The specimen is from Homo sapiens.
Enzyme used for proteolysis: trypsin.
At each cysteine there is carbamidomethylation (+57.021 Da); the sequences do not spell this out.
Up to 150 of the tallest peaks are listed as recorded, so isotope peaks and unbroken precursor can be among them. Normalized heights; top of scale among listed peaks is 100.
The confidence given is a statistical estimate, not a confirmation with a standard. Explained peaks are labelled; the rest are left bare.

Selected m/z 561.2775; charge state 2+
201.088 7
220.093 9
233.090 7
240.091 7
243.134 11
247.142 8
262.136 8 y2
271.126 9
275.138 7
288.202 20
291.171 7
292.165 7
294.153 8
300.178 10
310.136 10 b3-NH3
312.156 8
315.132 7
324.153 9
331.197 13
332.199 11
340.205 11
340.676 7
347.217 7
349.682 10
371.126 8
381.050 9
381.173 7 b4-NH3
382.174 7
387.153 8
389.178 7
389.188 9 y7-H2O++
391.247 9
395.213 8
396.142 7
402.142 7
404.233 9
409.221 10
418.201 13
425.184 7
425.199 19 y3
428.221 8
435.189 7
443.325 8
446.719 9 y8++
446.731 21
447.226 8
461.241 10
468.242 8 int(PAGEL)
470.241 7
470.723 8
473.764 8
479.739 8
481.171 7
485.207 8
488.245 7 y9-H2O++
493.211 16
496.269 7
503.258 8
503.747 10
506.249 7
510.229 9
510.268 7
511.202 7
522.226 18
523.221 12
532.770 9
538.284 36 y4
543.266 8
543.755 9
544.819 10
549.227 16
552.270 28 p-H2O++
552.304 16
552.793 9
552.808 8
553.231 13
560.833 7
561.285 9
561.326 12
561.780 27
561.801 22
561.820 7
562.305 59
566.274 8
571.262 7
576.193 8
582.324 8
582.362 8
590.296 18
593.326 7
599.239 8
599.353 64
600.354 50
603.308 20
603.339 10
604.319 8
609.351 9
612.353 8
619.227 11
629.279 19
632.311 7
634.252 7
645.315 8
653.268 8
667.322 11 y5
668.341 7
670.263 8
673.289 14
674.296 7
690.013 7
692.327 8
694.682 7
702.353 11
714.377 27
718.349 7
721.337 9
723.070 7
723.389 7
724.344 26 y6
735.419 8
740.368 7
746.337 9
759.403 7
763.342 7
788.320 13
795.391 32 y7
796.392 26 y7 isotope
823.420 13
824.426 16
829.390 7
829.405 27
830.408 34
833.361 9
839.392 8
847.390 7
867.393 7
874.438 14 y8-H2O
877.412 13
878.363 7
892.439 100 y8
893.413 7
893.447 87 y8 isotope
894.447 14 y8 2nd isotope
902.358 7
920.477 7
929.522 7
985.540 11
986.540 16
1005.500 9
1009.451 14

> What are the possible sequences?
QTPAGELYDK
Confidence: 0.99

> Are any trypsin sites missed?
Zero missed sites.

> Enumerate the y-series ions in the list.
y2, y3, y4, y5, y6, y7 and y8.

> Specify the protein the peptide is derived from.
Stalled ribosome sensor GCN1 (GCN1, Q92616), residues 767 to 776.